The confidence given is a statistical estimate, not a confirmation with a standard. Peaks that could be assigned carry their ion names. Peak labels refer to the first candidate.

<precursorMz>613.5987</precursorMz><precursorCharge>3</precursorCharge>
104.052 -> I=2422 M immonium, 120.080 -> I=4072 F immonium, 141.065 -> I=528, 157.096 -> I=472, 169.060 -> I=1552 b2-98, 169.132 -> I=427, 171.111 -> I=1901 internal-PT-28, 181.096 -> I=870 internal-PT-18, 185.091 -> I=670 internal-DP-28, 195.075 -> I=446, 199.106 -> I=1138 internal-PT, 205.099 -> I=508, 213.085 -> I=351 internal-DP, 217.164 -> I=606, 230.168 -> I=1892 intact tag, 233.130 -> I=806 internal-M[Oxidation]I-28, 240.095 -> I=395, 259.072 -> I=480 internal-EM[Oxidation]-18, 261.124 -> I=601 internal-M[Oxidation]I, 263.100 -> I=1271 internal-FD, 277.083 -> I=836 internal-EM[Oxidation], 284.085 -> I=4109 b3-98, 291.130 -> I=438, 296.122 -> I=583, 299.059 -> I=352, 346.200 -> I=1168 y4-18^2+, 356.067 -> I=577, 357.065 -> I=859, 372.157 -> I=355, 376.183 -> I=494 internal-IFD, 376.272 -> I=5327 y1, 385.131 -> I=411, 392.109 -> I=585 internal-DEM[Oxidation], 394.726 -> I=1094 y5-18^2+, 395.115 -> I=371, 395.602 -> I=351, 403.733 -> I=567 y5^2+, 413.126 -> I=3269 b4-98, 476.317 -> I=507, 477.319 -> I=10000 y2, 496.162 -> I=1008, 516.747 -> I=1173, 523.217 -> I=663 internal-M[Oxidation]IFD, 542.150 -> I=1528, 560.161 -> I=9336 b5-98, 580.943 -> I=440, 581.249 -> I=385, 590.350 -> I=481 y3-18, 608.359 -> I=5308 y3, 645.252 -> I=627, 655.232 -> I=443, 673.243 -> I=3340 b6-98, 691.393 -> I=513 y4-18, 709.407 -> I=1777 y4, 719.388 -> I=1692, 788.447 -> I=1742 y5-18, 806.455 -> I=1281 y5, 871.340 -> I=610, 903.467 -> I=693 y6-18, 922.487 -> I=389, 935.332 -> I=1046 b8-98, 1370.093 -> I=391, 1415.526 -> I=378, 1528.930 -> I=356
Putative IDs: {"[Acetyl]-S[Phospho]GDEM[Oxidation]IFDPTMTK[TMT6plex]": 0.99}
Mods: acetylation on the N-terminus, phosphorylation on S1, oxidation on M5 and a TMT 6/10/11-plex tag on K13
Elemental formula: C72[13C]4H121N15[15N]O30PS2
Mass error: +1.3 ppm
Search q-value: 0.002
Organism: Danio rerio
Order taken from the database: S1-D8

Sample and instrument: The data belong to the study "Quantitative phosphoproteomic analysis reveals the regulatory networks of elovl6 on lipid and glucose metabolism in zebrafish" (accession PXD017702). Material from Danio rerio was analysed. Sample details: material: liver; extract: IMAC phosphopeptide enrichment; tmt mix: wild type and elovl6 knockout livers. The proteins had been digested by trypsin. Mass spectrometer Q Exactive Plus, fragmentation HCD.